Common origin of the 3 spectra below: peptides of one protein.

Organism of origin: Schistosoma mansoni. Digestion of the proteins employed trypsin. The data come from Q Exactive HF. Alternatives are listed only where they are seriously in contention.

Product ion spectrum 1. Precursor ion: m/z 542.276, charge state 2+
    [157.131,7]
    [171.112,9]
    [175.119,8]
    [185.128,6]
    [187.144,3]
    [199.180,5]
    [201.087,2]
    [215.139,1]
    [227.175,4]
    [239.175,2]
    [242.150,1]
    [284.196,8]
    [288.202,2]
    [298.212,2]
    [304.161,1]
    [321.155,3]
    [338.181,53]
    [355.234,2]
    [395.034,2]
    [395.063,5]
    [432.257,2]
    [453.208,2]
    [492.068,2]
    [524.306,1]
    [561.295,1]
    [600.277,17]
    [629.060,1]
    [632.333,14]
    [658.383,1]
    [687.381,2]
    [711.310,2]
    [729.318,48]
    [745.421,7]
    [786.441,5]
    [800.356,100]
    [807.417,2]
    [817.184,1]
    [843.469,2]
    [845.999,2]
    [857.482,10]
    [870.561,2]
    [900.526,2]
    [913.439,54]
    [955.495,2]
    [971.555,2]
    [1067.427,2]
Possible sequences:
1) GIIAEFDYR (very strong)
Ion assignments:
    [157.131,7] [?]
    [171.112,9] [b2]
    [175.119,8] [y1]
    [185.128,6] [IA internal]
    [187.144,3] [?]
    [199.180,5] [II-28 internal]
    [201.087,2] [AE internal]
    [215.139,1] [?]
    [227.175,4] [II internal]
    [239.175,2] [?]
    [242.150,1] [?]
    [284.196,8] [b3]
    [288.202,2] [?]
    [298.212,2] [IIA internal]
    [304.161,1] [?]
    [321.155,3] [y2-17]
    [338.181,53] [y2]
    [355.234,2] [b4]
    [395.034,2] [?]
    [395.063,5] [?]
    [432.257,2] [?]
    [453.208,2] [y3]
    [492.068,2] [?]
    [524.306,1] [?]
    [561.295,1] [?]
    [600.277,17] [y4]
    [629.060,1] [?]
    [632.333,14] [?]
    [658.383,1] [?]
    [687.381,2] [?]
    [711.310,2] [y5-18]
    [729.318,48] [y5]
    [745.421,7] [?]
    [786.441,5] [?]
    [800.356,100] [y6]
    [807.417,2] [?]
    [817.184,1] [?]
    [843.469,2] [?]
    [845.999,2] [?]
    [857.482,10] [?]
    [870.561,2] [?]
    [900.526,2] [?]
    [913.439,54] [y7]
    [955.495,2] [?]
    [971.555,2] [?]
    [1067.427,2] [?]

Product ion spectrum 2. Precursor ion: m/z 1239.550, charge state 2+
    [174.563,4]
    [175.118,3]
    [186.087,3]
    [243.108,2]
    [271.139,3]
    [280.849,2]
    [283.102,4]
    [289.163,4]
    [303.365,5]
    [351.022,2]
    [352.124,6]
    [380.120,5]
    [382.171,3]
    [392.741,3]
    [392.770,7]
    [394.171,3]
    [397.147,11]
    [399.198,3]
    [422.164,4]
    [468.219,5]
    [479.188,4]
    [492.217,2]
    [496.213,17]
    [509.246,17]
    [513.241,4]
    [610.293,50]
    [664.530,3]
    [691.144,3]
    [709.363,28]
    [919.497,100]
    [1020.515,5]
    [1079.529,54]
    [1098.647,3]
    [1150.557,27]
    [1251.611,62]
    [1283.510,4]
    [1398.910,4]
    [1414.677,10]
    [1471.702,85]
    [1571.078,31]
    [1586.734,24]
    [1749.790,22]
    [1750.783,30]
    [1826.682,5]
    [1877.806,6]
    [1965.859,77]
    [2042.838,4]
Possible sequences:
1) GGQGNVSEYDGYTAC[Carbamidomethyl]PIVTGYNR (very strong)
Ion assignments:
    [174.563,4] [?]
    [175.118,3] [y1]
    [186.087,3] [GQ internal]
    [243.108,2] [b3]
    [271.139,3] [GNV internal]
    [280.849,2] [?]
    [283.102,4] [b4-17]
    [289.163,4] [y2]
    [303.365,5] [?]
    [351.022,2] [?]
    [352.124,6] [?]
    [380.120,5] [?]
    [382.171,3] [?]
    [392.741,3] [?]
    [392.770,7] [?]
    [394.171,3] [?]
    [397.147,11] [b5-17]
    [399.198,3] [QGNV internal]
    [422.164,4] [?]
    [468.219,5] [?]
    [479.188,4] [?]
    [492.217,2] [y4-17]
    [496.213,17] [b6-17]
    [509.246,17] [y4]
    [513.241,4] [b6]
    [610.293,50] [y5]
    [664.530,3] [?]
    [691.144,3] [?]
    [709.363,28] [y6]
    [919.497,100] [y8]
    [1020.515,5] [?]
    [1079.529,54] [y9]
    [1098.647,3] [?]
    [1150.557,27] [y10]
    [1251.611,62] [y11]
    [1283.510,4] [?]
    [1398.910,4] [?]
    [1414.677,10] [y12]
    [1471.702,85] [y13]
    [1571.078,31] [?]
    [1586.734,24] [y14]
    [1749.790,22] [y15]
    [1750.783,30] [y15 isotope]
    [1826.682,5] [?]
    [1877.806,6] [?]
    [1965.859,77] [y17]
    [2042.838,4] [?]

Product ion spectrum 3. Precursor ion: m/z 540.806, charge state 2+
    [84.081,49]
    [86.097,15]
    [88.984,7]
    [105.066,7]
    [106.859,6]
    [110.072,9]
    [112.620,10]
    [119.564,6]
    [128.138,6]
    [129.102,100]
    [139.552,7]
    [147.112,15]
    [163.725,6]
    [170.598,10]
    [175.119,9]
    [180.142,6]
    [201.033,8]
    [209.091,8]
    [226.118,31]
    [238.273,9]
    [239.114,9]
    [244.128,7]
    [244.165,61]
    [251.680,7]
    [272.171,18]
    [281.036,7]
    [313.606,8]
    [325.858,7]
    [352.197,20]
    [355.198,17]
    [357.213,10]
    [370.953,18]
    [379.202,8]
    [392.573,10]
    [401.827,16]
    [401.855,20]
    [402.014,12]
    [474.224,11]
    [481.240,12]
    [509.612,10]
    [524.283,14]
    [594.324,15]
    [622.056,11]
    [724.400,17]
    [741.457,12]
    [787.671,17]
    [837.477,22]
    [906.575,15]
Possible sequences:
1) DKITHIEPK (strong)
Ion assignments:
    [84.081,49] [imm(K-17)]
    [86.097,15] [imm(L/I)]
    [88.984,7] [?]
    [105.066,7] [?]
    [106.859,6] [?]
    [110.072,9] [imm(H)]
    [112.620,10] [?]
    [119.564,6] [?]
    [128.138,6] [?]
    [129.102,100] [y1-18]
    [139.552,7] [?]
    [147.112,15] [y1]
    [163.725,6] [?]
    [170.598,10] [?]
    [175.119,9] [?]
    [180.142,6] [?]
    [201.033,8] [?]
    [209.091,8] [?]
    [226.118,31] [b2-18]
    [238.273,9] [?]
    [239.114,9] [?]
    [244.128,7] [b2]
    [244.165,61] [y2]
    [251.680,7] [?]
    [272.171,18] [?]
    [281.036,7] [?]
    [313.606,8] [?]
    [325.858,7] [?]
    [352.197,20] [ITH internal]
    [355.198,17] [y3-18]
    [357.213,10] [b3]
    [370.953,18] [?]
    [379.202,8] [?]
    [392.573,10] [?]
    [401.827,16] [?]
    [401.855,20] [?]
    [402.014,12] [?]
    [474.224,11] [?]
    [481.240,12] [THIE internal]
    [509.612,10] [?]
    [524.283,14] [?]
    [594.324,15] [?]
    [622.056,11] [?]
    [724.400,17] [y6]
    [741.457,12] [?]
    [787.671,17] [?]
    [837.477,22] [y7]
    [906.575,15] [?]

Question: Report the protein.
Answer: Sulfide:quinone oxidoreductase, mitochondrial (A0A3Q0KGN3).

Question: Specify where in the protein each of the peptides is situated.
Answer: DKITHIEPK (149-157), GGQGNVSEYDGYTACPIVTGYNR (402-424), GIIAEFDYR (425-433).

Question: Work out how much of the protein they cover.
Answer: Covered residues: 41/494 (8%).